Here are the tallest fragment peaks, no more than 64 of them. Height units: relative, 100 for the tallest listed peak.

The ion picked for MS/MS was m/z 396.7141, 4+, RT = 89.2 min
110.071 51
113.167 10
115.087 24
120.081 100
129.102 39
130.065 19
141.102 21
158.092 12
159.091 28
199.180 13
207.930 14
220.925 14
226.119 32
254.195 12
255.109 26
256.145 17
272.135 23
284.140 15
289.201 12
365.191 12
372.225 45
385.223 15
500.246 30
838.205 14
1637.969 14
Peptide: DRLDPWKGPFPQK
Probability correct: 90%
Next best: none found
Monoisotopic mass: 1582.8256 Da | Mass error: +1.1 ppm | Backbone bonds with an ion: 4 of 12 | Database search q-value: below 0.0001 | Protein match: Rhodanese domain-containing protein (LtaPh_3035700, A0A640KTV9) | Organism: Leishmania tarentolae | Precursor neutral mass: 1582.827 Da
Annotated peaks:
110.071 51 ?
113.167 10 ?
115.087 24 ?
120.081 100 imm F
129.102 39 y_1-H2O
130.065 19 ?
141.102 21 ?
158.092 12 ?
159.091 28 imm W
199.180 13 ?
207.930 14 ?
220.925 14 ?
226.119 32 internal PQ
254.195 12 ?
255.109 26 b_2-NH3
256.145 17 internal PW-CO
272.135 23 b_2
284.140 15 internal PW
289.201 12 ?
365.191 12 ?
372.225 45 y_3
385.223 15 b_3
500.246 30 b_4
838.205 14 ?
1637.969 14 ?

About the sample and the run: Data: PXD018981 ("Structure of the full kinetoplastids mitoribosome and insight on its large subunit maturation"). The study's record names Leishmania tarentolae and Trypanosoma cruzi cruzi. Proteins were proteolysed with trypsin. MS instrument: Q Exactive | fragmentation: HCD.